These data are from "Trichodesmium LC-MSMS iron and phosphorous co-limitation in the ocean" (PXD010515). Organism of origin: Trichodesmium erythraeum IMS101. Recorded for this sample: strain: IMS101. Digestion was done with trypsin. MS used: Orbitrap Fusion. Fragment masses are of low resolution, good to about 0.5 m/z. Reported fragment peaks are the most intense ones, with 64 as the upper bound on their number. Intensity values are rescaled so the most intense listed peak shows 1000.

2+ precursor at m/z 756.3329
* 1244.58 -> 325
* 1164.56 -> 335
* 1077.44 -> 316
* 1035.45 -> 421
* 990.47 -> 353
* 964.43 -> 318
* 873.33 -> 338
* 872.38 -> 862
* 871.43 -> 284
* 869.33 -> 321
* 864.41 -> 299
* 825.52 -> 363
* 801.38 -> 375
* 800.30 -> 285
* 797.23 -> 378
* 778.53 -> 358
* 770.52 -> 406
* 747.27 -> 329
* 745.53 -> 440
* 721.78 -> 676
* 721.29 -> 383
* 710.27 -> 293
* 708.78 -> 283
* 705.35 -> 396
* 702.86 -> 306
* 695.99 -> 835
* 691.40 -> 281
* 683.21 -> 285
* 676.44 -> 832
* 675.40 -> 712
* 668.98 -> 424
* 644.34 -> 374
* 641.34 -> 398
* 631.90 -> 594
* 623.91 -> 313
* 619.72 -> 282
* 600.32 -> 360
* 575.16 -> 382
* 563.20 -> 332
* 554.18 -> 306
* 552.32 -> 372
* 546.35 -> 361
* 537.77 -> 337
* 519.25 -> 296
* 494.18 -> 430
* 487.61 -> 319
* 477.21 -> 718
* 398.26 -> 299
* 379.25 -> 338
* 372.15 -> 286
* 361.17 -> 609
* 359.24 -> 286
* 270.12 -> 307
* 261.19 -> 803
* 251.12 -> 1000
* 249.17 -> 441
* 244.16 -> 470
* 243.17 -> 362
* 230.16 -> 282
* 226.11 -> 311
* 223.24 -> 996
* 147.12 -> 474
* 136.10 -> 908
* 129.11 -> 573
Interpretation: HLQDFC[+57.0215]AYSENK (secure)
Modifications: carbamidomethylation on C6
Calculated monoisotopic mass: 1510.6511 Da
Precursor mass error: +0.1 ppm
Share of listed intensity explained: 39%
Bonds covered: 9 of 11
Protein match: Peptidase M61 (Tery_1038, Q117B4)
Position in protein: 74-85
Species: Trichodesmium erythraeum
Precursor neutral mass: 1510.651 Da
Order taken from the database: H1-L2, S9-E10
Fragment annotation:
y1-H2O 129.11
imm. Y 136.10
y1 147.12
a2 223.24
y2-H2O 243.17
b2 251.12
y2 261.19
b3-H2O 361.17
y3-H2O 372.15
b3 379.25
y4 477.21
b4 494.18
b5 641.34
b11++ 683.21
precursor-H2O++ 747.27
b6 801.38
y7 871.43
b7 872.38
b7 13C 873.33
b8 1035.45